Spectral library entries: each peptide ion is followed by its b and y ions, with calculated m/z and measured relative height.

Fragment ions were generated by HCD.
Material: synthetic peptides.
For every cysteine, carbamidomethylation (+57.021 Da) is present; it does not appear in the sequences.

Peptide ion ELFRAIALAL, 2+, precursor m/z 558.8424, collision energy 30
- [132.102]=549 y1
- [203.139]=659 y2
- [243.134]=40 b2
- [316.223]=50 y3
- [365.716]=40 b6 2+
- [390.202]=20 b3
- [401.235]=220 b7 2+
- [457.777]=40 b8 2+
- [546.303]=30 b4
- [617.341]=60 b5
- [727.482]=20 y7
- [730.425]=170 b6
- [801.462]=919 b7
- [874.551]=70 y8
- [914.546]=999 b8
- [985.583]=460 b9

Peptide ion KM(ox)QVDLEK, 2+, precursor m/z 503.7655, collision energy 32
- [147.113]=588 y1
- [276.155]=165 y2
- [309.649]=35 b5 2+
- [389.239]=306 y3
- [439.718]=59 y7 2+
- [504.266]=999 y4
- [618.292]=223 b5
- [731.376]=470 b6
- [860.418]=141 b7
- [878.429]=294 y7

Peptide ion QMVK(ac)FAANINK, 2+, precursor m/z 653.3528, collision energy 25
- [147.113]=100 y1
- [260.106]=210 b2
- [261.156]=290 y2
- [359.175]=330 b3
- [374.240]=100 y3
- [389.216]=10 y7 2+
- [474.269]=280 y8 2+
- [488.283]=200 y4
- [523.803]=320 y9 2+
- [529.280]=70 b4
- [559.320]=310 y5
- [589.324]=60 y10 2+
- [630.357]=659 y6
- [676.349]=50 b5
- [747.386]=30 b6
- [777.425]=999 y7
- [818.423]=20 b7
- [932.466]=40 b8
- [947.531]=539 y8
- [1045.550]=50 b9
- [1046.599]=450 y9
- [1159.593]=30 b10
- [1177.640]=30 y10

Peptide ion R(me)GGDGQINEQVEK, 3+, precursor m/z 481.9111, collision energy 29
- [147.113]=70 y1
- [276.155]=70 y2
- [285.167]=20 b3
- [293.141]=20 b6 2+
- [373.688]=10 y6 2+
- [400.194]=190 b4
- [430.230]=20 y7 2+
- [457.215]=230 b5
- [471.225]=80 b9 2+
- [503.282]=80 y4
- [585.274]=999 b6
- [632.325]=190 y5
- [698.358]=110 b7
- [746.368]=629 y6
- [812.401]=20 b8
- [859.452]=190 y7

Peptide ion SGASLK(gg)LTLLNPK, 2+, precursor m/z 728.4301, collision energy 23
- [145.061]=20 b2
- [147.113]=30 y1
- [216.098]=70 b3
- [244.166]=889 y2
- [303.130]=120 b4
- [358.208]=879 y3
- [416.214]=260 b5
- [471.293]=290 y4
- [520.827]=100 y8 2+
- [577.369]=330 y9 2+
- [584.377]=330 y5
- [606.851]=30 b11 2+
- [620.885]=839 y10 2+
- [656.403]=330 y11 2+
- [658.352]=699 b6
- [684.914]=70 y12 2+
- [685.424]=799 y6
- [771.436]=559 b7
- [798.508]=999 y7
- [872.484]=250 b8
- [985.568]=230 b9
- [1040.646]=769 y8
- [1098.652]=719 b10
- [1153.730]=200 y9
- [1212.695]=659 b11
- [1240.762]=70 y10

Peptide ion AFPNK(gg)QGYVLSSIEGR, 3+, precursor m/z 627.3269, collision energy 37
- [175.119]=90 y1
- [219.113]=110 b2
- [232.140]=240 y2
- [361.183]=150 y3
- [474.267]=130 y4
- [561.299]=370 y5
- [648.331]=999 y6
- [761.415]=719 y7
- [831.434]=60 y14 2+
- [860.484]=240 y8
- [1023.547]=80 y9
- [1080.568]=280 y10
- [1119.558]=20 b9
- [1208.627]=120 y11
- [1450.765]=30 y12

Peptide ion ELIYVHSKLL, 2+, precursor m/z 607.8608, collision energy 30
- [132.102]=420 y1
- [243.134]=999 b2
- [245.186]=270 y2
- [299.190]=40 y5 2+
- [348.724]=50 y6 2+
- [356.218]=270 b3
- [373.281]=100 y3
- [430.255]=200 y7 2+
- [460.313]=190 y4
- [485.771]=40 b8 2+
- [486.797]=340 y8 2+
- [519.281]=100 b4
- [542.313]=110 b9 2+
- [543.340]=70 y9 2+
- [597.372]=509 y5
- [618.350]=30 b5
- [696.440]=310 y6
- [755.409]=80 b6
- [859.504]=639 y7
- [970.536]=100 b8
- [972.588]=310 y8
- [1083.620]=40 b9

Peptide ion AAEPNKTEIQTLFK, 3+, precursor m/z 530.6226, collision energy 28
- [143.081]=290 b2
- [147.113]=60 y1
- [272.124]=90 b3
- [294.181]=90 y2
- [375.231]=20 y6 2+
- [407.265]=40 y3
- [490.277]=20 y8 2+
- [508.313]=110 y4
- [611.346]=40 y10 2+
- [636.372]=170 y5
- [659.872]=999 y11 2+
- [724.393]=10 y12 2+
- [749.456]=110 y6
- [759.912]=20 y13 2+
- [841.405]=40 b8
- [878.498]=50 y7
- [979.546]=60 y8